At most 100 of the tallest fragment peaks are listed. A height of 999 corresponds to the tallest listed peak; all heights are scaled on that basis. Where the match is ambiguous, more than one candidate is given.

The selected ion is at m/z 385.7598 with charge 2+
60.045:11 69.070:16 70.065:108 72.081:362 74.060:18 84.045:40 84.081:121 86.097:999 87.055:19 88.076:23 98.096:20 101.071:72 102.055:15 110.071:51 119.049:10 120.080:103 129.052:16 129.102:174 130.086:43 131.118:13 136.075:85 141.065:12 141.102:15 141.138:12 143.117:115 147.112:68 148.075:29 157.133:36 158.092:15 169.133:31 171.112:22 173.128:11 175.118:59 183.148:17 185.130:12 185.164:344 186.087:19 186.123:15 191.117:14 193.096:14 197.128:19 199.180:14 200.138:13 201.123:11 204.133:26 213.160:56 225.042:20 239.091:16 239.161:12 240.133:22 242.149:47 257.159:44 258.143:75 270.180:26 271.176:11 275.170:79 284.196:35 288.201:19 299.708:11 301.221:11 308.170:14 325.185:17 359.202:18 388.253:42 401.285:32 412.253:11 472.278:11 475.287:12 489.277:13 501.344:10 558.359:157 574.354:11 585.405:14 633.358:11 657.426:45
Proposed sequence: LVGLIQK (0.99)
PTMs: none
Monoisotopic mass: 769.5062 Da
Cleavages seen: 6 of 6
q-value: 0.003
Stretches of unproven order: none
Annotation:
- Imm-L/I, 86.097
- Imm-V, 72.081
- a2, 185.164
- y1-H2O, 129.102
- y5, 558.359
- Imm-K-NH3, 84.081
- GL-CO internal, 143.117
- y2, 275.170
- y2-NH3, 258.143
- Imm-Q, 101.071
- y1, 147.112
- b2, 213.160
- IQ internal, 242.149
- y6, 657.426
- y2-H2O, 257.159
- y1-NH3, 130.086
- y3, 388.253
- Imm-Q-NH3, 84.045
- GLI internal, 284.196
- b3, 270.180
- GL internal, 171.112
- GLIQ internal, 412.253

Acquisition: Conditions of this sample: material: lung. The proteins underwent trypsin digestion. Spectra were acquired by HCD fragmentation.